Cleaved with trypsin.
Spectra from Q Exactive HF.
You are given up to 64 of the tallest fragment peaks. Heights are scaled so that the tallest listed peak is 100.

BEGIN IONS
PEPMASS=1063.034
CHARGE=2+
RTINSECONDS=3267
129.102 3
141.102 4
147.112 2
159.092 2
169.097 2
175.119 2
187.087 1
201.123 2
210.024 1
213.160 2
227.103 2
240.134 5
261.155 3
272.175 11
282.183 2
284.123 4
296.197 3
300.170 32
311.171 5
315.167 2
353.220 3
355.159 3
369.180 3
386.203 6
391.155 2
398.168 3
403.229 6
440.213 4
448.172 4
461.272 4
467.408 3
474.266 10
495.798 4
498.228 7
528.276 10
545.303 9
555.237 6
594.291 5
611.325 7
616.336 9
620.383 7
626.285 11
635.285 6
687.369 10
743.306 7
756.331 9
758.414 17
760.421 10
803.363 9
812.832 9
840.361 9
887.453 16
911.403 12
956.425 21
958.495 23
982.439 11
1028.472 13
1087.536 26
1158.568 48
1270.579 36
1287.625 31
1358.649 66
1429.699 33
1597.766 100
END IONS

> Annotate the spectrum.
y1-H2O (129.102), internal PA-CO (141.102), y1 (147.112), Imm-W (159.092), internal PA (169.097), internal PAA (240.134), y2 (261.155), a2 (272.175), internal DPA (284.123), b2 (300.170), internal PAAA (311.171), y3-NH3 (315.167), internal DPAA (355.159), y4-NH3 (386.203), y4 (403.229), internal PAAAE (440.213), y5 (474.266), b4 (528.276), y6 (545.303), y7 (616.336), y8 (687.369), y9 (758.414), y10 (887.453), y11 (958.495), y12 (1087.536), y13 (1158.568), y14-NH3 (1270.579), y14 (1287.625), y15 (1358.649), y16 (1429.699), y18 (1597.766)

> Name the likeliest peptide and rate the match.
LWIDPAAAEAEAEAAAAAAANK
Probability: 99%

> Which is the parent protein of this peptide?
DnaJ homolog subfamily C member 2 (PPAR00522_LOCUS4686, A0A7S0USX6, Polytomella parva), residues 57 to 78.

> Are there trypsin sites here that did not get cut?
None were missed.

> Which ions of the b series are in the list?
b2 and b4.

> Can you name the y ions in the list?
y1, y2, y4, y5, y6, y7, y8, y9, y10, y11, y12, y13, y14, y15, y16 and y18.